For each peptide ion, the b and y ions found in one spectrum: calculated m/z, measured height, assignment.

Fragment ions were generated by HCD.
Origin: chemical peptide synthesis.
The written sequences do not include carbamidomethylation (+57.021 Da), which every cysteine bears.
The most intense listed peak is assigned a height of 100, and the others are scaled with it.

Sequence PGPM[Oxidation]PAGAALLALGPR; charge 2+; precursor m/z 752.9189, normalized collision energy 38
Masse 155.081, Int. 28.1 "b2"
Masse 175.119, Int. 7.8 "y1"
Masse 252.134, Int. 19.9 "b3"
Masse 272.172, Int. 2.5 "y2"
Masse 329.193, Int. 7.0 "y3"
Masse 399.170, Int. 23.9 "b4"
Masse 442.277, Int. 4.2 "y4"
Masse 513.314, Int. 6.5 "y5"
Masse 553.838, Int. 8.2 "y12++"
Masse 626.398, Int. 6.2 "y6"
Masse 675.882, Int. 1.6 "y14++"
Masse 695.318, Int. 0.8 "b8"
Masse 704.392, Int. 1.1 "y15++"
Masse 739.482, Int. 6.8 "y7"
Masse 766.355, Int. 1.7 "b9"
Masse 810.520, Int. 11.4 "y8"
Masse 879.439, Int. 1.5 "b10"
Masse 881.557, Int. 7.3 "y9"
Masse 938.578, Int. 27.7 "y10"
Masse 1009.615, Int. 14.1 "y11"
Masse 1106.668, Int. 100.0 "y12"
Masse 1253.703, Int. 2.0 "y13"

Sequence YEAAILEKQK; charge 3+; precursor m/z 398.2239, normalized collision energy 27
Masse 147.113, Int. 13.3 "y1"
Masse 202.137, Int. 0.5 "y3++"
Masse 266.658, Int. 1.5 "y4++"
Masse 275.171, Int. 14.7 "y2"
Masse 293.113, Int. 34.6 "b2"
Masse 323.200, Int. 15.4 "y5++"
Masse 364.150, Int. 13.5 "b3"
Masse 379.742, Int. 42.0 "y6++"
Masse 403.266, Int. 24.1 "y3"
Masse 415.261, Int. 33.0 "y7++"
Masse 435.187, Int. 15.2 "b4"
Masse 450.779, Int. 100.0 "y8++"
Masse 515.301, Int. 45.8 "y9++"
Masse 532.309, Int. 53.6 "y4"
Masse 548.271, Int. 4.6 "b5"
Masse 645.393, Int. 86.8 "y5"
Masse 661.356, Int. 0.4 "b6"
Masse 758.477, Int. 25.7 "y6"
Masse 829.514, Int. 14.1 "y7"
Masse 900.551, Int. 1.0 "y8"

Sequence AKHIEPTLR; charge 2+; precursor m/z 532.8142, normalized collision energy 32
Masse 175.119, Int. 8.4 "y1"
Masse 200.139, Int. 7.6 "b2"
Masse 337.198, Int. 6.3 "b3"
Masse 433.248, Int. 100.0 "y7++"
Masse 450.282, Int. 4.4 "b4"
Masse 486.303, Int. 21.3 "y4"
Masse 497.296, Int. 6.7 "y8++"
Masse 579.325, Int. 2.6 "b5"
Masse 615.346, Int. 31.7 "y5"
Masse 728.430, Int. 42.0 "y6"
Masse 865.489, Int. 17.0 "y7"

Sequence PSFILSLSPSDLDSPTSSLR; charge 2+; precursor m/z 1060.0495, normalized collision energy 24
Masse 175.119, Int. 19.5 "y1"
Masse 332.160, Int. 18.2 "b3"
Masse 445.245, Int. 28.4 "b4"
Masse 558.329, Int. 32.2 "b5"
Masse 645.361, Int. 28.9 "b6"
Masse 660.367, Int. 16.8 "y6"
Masse 747.400, Int. 21.6 "y7"
Masse 758.445, Int. 18.4 "b7"
Masse 862.427, Int. 16.1 "y8"
Masse 1274.622, Int. 100.0 "y12"
Masse 1361.654, Int. 68.1 "y13"
Masse 1474.738, Int. 18.4 "y14"
Masse 1561.770, Int. 28.1 "y15"